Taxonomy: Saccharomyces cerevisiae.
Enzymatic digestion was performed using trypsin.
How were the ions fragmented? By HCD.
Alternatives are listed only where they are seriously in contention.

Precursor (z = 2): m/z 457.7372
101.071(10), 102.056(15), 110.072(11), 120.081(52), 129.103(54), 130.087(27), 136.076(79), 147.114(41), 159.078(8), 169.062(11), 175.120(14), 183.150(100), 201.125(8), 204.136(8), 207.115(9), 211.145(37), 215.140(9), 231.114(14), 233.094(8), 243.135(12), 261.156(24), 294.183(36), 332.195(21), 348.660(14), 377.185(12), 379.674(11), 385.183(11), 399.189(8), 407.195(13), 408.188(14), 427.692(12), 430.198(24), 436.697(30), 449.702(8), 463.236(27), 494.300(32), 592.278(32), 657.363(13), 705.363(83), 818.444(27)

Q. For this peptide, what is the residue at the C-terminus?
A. K, that is, lysine.

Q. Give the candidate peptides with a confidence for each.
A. EGAYSLFK
How sure: 0.99
Other possibilities: none

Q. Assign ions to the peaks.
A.
147.114: y1
294.183: y2
494.300: y4
657.363: y5
129.103: y1-H2O
130.087: y1-NH3
169.062: b2-H2O
102.056: a1
159.078: a2
120.081: immonium F
136.076: immonium Y

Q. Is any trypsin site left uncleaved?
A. No missed cleavages.

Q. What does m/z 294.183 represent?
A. The ion at m/z 294.183 is y2, corresponding to the last 2 residues (FK), charge 1+.